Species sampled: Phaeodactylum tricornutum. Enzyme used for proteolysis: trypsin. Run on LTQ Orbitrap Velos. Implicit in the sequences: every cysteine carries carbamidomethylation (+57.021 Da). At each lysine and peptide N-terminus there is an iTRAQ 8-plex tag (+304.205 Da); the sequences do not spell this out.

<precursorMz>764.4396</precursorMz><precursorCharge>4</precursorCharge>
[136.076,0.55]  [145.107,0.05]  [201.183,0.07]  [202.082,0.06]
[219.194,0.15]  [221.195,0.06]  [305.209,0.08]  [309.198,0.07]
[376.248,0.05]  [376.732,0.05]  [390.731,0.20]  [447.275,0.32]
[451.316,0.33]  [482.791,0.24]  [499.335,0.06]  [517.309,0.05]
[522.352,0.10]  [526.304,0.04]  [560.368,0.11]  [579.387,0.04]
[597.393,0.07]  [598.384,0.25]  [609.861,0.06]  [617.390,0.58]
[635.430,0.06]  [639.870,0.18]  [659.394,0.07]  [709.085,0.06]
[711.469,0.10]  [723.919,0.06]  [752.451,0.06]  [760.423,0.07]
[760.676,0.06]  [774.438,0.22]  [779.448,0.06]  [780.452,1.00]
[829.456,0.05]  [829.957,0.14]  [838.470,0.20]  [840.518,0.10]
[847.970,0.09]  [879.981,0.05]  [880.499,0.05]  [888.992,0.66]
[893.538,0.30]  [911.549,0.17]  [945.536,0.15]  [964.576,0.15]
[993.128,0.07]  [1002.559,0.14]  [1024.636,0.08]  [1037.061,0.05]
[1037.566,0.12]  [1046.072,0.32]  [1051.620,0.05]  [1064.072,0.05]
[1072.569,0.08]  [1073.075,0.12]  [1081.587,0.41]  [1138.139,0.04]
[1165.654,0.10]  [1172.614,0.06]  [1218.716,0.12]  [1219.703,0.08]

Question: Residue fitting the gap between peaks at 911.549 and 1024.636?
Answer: Spacing 113.087 -> leucine or isoleucine (L/I), residue mass 113.084.

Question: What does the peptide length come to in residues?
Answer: The peptide has 23 residues.

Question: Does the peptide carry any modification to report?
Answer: No, there is none to report.

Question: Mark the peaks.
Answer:
136.08  Imm-Y
202.08  int. SN
376.25  b1
447.28  y5-H2O++
451.32  y1
560.37  b3
598.38  y2
609.86  y8++
617.39  b4
659.39  y9++
711.47  y3
723.92  y10++
774.44  y11++
780.45  b5
829.46  y12-H2O++
829.96  y12-NH3++
838.47  y12++
840.52  y4
879.98  y13-H2O++
888.99  y13++
893.54  b6
911.55  y5
945.54  y14++
964.58  b7
1002.56  y15++
1024.64  y6
1037.06  y16-H2O++
1037.57  y16-NH3++
1046.07  y16++
1051.62  b8
1064.07  b18-NH3++
1072.57  b18++
1073.08  y17-NH3++
1081.59  y17++
1138.14  y18++
1165.65  b9
1172.61  b20++
1218.72  y8

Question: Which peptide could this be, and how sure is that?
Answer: AALGYIASNLTQTEVGHLAELFK
Probability: 90%

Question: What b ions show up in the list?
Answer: b1, b3, b4, b5, b6, b7, b8, b9, b18 and b20.